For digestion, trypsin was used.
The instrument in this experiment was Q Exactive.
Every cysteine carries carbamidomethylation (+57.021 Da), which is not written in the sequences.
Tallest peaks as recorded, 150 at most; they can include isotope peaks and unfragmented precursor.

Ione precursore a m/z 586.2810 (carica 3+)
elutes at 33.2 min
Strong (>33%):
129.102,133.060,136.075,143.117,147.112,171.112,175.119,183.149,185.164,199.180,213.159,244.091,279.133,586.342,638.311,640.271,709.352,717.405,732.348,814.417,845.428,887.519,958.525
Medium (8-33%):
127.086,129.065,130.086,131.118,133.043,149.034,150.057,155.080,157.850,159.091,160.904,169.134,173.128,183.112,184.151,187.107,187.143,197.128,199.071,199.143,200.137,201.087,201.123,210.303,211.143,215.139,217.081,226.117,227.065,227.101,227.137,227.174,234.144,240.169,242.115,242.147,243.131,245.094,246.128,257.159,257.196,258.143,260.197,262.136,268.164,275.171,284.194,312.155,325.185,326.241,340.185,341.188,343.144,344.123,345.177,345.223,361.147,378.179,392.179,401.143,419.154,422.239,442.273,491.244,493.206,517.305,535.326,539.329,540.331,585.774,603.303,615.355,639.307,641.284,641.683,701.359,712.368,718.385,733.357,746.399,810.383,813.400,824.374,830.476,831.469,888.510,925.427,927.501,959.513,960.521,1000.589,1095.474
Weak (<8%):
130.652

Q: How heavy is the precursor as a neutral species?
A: 1755.821 Da, calculated as (m/z − 1.00728) × 3.

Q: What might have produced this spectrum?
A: AVLCSLGMTDAFEQSK
Reliability: near certain, 99%
Close rivals: none

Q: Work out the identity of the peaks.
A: y1-H2O at 129.102; y1-NH3 at 130.086; immonium C(cam) at 133.043; a2 at 143.117; y1 at 147.112; b2 at 171.112; y2 at 234.144; y4^2 at 246.128; b3 at 284.194; y3-NH3 at 345.177; y4 at 491.244; y5 at 638.311; b7 at 701.359; y6 at 709.352; y7 at 824.374; y8 at 925.427; y10-H2O at 1095.474